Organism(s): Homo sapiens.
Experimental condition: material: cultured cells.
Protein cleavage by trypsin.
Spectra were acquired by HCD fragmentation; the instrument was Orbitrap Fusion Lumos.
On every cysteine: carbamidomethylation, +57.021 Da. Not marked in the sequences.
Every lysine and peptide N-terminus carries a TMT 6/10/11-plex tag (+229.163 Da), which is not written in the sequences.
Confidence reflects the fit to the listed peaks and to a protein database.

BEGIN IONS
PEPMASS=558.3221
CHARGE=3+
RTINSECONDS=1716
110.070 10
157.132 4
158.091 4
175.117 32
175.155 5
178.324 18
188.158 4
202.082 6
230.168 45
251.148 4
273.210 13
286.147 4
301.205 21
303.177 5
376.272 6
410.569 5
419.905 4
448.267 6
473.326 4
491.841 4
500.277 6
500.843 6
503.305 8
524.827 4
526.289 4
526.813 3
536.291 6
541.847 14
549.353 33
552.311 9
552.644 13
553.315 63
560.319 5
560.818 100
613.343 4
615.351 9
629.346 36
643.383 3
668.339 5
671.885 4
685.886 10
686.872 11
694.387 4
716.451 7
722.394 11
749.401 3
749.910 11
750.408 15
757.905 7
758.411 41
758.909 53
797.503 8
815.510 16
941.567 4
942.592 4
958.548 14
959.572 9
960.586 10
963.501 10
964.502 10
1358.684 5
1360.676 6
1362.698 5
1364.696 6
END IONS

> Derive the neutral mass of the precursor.
1671.944 Da [(m/z − 1.00728) × 3].

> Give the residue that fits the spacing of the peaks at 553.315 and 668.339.
A residue mass of 115.027, that of aspartate (D), matches the observed gap of 115.024.

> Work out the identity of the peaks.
{"560.818": "b6 2+", "553.315": "y4", "230.168": "cleaved tag", "629.346": "b7 2+", "175.117": "y1", "301.205": "b1", "750.408": "b9 2+ isotope", "273.210": "a1", "552.644": "parent-NH3 3+", "749.910": "b9 2+", "686.872": "y9 2+", "110.070": "Imm-H", "685.886": "b8 2+", "552.311": "parent-H2O 3+", "503.305": "b5 2+", "536.291": "y4-NH3", "448.267": "b2", "668.339": "y5", "303.177": "y2", "613.343": "y8 2+", "251.148": "int HL", "286.147": "y2-NH3", "158.091": "y1-NH3"}

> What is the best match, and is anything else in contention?
- AFAKEDHLQR - firm, 99%

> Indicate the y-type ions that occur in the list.
y1, y2, y4, y5, y8 and y9.

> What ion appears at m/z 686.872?
m/z 686.872 represents y9 2+, namely the last 9 residues (FAKEDHLQR), charge 2+.